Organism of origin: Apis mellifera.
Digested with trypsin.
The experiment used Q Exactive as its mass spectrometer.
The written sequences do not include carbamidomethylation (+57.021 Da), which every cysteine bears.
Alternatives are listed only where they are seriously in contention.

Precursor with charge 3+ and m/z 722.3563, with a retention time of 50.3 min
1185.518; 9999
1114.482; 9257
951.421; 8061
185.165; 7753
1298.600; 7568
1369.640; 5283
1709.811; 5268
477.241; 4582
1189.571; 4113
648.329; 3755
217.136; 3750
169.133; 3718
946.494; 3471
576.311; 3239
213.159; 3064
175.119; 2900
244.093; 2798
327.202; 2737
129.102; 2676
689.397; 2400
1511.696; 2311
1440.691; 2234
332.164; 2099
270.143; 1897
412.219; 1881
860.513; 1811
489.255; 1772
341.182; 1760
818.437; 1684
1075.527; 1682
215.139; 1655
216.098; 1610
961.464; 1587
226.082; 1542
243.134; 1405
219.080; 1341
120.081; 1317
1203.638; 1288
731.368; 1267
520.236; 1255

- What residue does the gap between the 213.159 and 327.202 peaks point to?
  Gap: 114.043 | Match: asparagine (N) | Residue mass: 114.043

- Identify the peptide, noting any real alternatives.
  1. VINEPTAAALAYGMDKTEDR [99%]

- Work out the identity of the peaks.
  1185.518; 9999 y10
1114.482; 9257 y9
951.421; 8061 y8
185.165; 7753 a2
1298.600; 7568 y11
1369.640; 5283 y12
1709.811; 5268 y16
477.241; 4582 unknown
1189.571; 4113 unknown
648.329; 3755 y5
217.136; 3750 unknown
169.133; 3718 unknown
946.494; 3471 unknown
576.311; 3239 unknown
213.159; 3064 b2
175.119; 2900 y1
244.093; 2798 int NE
327.202; 2737 b3
129.102; 2676 unknown
689.397; 2400 unknown
1511.696; 2311 unknown
1440.691; 2234 unknown
332.164; 2099 unknown
270.143; 1897 int PTA
412.219; 1881 int PTAAA
860.513; 1811 unknown
489.255; 1772 unknown
341.182; 1760 int PTAA
818.437; 1684 unknown
1075.527; 1682 unknown
215.139; 1655 unknown
216.098; 1610 int NE-CO
961.464; 1587 unknown
226.082; 1542 int NE-H2O
243.134; 1405 unknown
219.080; 1341 unknown
120.081; 1317 unknown
1203.638; 1288 unknown
731.368; 1267 unknown
520.236; 1255 y4

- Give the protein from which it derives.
  Heat shock protein cognate 5 (408605, A0A7M6ULL9), residues 225 to 244.

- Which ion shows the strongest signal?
  You are looking at y10 at m/z 1185.518, which corresponds to the last 10 residues (AYGMDKTEDR), charge 1+.